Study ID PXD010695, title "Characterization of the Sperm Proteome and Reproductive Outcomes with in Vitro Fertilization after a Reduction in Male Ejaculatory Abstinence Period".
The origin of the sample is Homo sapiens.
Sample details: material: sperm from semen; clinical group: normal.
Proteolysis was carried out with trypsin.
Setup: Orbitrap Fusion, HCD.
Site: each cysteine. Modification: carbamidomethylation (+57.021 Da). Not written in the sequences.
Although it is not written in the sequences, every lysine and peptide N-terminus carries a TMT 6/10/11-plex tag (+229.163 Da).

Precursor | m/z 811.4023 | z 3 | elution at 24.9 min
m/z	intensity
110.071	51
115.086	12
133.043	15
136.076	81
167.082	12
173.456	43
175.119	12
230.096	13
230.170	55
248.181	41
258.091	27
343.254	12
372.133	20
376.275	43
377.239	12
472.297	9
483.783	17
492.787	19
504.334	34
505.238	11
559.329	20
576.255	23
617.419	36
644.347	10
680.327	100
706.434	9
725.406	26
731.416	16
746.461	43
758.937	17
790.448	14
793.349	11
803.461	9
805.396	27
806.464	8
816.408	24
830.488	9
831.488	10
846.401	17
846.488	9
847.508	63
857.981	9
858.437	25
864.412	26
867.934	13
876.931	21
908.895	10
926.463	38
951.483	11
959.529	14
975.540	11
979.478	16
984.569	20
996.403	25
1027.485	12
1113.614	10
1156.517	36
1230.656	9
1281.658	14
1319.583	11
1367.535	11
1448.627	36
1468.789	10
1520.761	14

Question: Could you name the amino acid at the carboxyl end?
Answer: K, that is, lysine.

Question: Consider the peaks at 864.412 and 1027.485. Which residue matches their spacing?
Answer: For a gap of 163.073, the match is tyrosine (Y), with residue mass 163.063.

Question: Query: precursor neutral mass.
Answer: 2431.185 Da, i.e. (m/z − 1.00728) × 3.

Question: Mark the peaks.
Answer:
ion	m/z
y1+ +K	376.28
y2+ +Q	504.33
y3+ +L	617.42
y4+ +E	746.46
y5+ +T	847.51
y6+ +H	984.57
y6++	492.79
y7+ +E	1113.61
y12++	876.93
b1+ +F	377.24
b4+ +MGD	680.33
b6+ +PS	864.41
b7+ +Y	1027.49
b8+ +E	1156.52
b9+ +Y	1319.58
b10+ +E	1448.63
b11++ +H	793.35
y5-NH3+	830.49
y6-H2O++	483.78
y12-H2O++	867.93
b6-H2O+	846.40
precursor-H2O+++	805.40
imm(H)	110.07
imm(Y)	136.08
whole tag	230.17
y5-NH3+ 13C	831.49

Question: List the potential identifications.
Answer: FMGDPSYEYEHTELQK - 99%

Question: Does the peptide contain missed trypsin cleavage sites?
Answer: No site was missed.

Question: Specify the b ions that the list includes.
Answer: b1, b4, b6, b7, b8, b9, b10 and b11.

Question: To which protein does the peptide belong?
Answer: Radial spoke head protein 9 homolog (RSPH9, Q9H1X1), residues 103 to 118.